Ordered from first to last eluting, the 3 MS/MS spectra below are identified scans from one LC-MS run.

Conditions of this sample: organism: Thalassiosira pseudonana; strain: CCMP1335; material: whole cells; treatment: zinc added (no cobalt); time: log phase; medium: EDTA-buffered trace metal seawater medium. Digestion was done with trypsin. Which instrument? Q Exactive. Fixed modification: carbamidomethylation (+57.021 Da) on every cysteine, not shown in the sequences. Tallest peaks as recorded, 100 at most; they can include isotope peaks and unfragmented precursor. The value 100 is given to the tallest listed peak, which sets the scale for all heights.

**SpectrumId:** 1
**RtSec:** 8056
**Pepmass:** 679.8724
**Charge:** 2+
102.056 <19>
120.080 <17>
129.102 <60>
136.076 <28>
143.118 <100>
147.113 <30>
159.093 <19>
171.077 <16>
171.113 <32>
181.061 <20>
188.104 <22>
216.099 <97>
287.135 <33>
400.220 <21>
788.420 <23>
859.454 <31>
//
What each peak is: 147.113 y1 +K, 788.420 y7, 859.454 y8 +A, 216.099 b2 +NT, 287.135 b3 +A, 400.220 b4 +L, 129.102 y1-H2O, 188.104 a2, 143.118 int. VA-CO, 171.113 int. VA
Possible peptides:
1. NTALVALQDAVDK selected as M+1, 99%
Share of listed intensity explained: 79% | Protein: Uncharacterized protein (THAPSDRAFT_21043, B8BS77) | Residues: 487-499

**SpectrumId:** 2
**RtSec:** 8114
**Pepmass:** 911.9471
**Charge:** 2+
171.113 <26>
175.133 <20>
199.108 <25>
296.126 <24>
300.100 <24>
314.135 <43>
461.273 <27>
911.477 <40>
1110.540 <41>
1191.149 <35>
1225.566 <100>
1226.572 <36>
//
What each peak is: 461.273 y4, 1110.540 y10, 1225.566 y11 +D, 171.113 b2 +GL, 199.108 int. PT, 296.126 int. PTD-H2O, 314.135 int. PTD, 1226.572 y11 13C
Possible peptides:
1. GLPTDIDFSSAQENLSK selected as M+1, 90%
Share of listed intensity explained: 73% | Protein: Uncharacterized protein (THAPSDRAFT_2705, B8BV44) | Residues: 156-172

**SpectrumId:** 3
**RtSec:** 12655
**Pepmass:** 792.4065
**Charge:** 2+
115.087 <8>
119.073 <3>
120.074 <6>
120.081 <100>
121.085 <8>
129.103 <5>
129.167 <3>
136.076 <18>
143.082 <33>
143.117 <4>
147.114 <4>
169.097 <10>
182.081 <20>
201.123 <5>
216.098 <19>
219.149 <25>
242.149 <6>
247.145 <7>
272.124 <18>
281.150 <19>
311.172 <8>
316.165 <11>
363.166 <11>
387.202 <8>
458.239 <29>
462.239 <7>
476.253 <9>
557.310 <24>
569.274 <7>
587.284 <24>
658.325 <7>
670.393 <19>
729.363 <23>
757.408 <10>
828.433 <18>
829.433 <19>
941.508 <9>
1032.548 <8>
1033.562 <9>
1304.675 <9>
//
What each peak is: 182.081 y1 +Y, 281.150 y2 +V, 143.082 b2 +AA, 272.124 b3 +E, 587.284 b6 +PAF, 658.325 b7 +A, 729.363 b8 +A, 828.433 b9 +V, 941.508 b10 +L, 569.274 b6-H2O, 115.087 a2, 169.097 int. PA, 201.123 int. LS, 216.098 int. SQ, 219.149 int. FV-CO, 242.149 int. AAV, 247.145 int. FV, 316.165 int. PAF, 363.166 int. SQF, 387.202 int. PAFA, 458.239 int. PAFAA, 476.253 int. LSQF, 557.310 int. PAFAAV, 120.081 imm(F), 136.076 imm(Y), 121.085 imm(F) 13C, 829.433 b9 13C
Possible peptides:
1. AAEPAFAAVLSQFVY, 99%
Share of listed intensity explained: 84%